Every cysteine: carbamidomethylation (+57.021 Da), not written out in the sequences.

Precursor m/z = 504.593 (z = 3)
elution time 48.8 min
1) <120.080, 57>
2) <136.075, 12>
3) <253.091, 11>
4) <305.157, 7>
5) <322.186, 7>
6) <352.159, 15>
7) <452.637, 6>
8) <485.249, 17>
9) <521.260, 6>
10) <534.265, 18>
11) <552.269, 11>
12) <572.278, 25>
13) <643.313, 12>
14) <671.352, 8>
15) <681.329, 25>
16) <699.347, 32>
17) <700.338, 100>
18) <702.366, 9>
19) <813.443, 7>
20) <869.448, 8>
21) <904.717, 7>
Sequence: HDVLSFLGASYFR (confidence 99%)
Mods: none; Calculated mass: 1510.7569 Da; Intensity explained: 91%; Observed mass: 1510.757 Da; Order taken from the database: H1-D2, L4-S5, F12-R13
Peak identities:
120.080  imm F
136.075  imm Y
253.091  b2
305.157  y2-NH3
322.186  y2
352.159  b3
485.249  y3
534.265  b5-H2O
552.269  b5
572.278  y4
643.313  y5
671.352  a6
681.329  b6-H2O
699.347  b6
700.338  y6
869.448  b8

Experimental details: Digested with trypsin. Spectra were recorded on Orbitrap Exploris 480 using HCD fragmentation.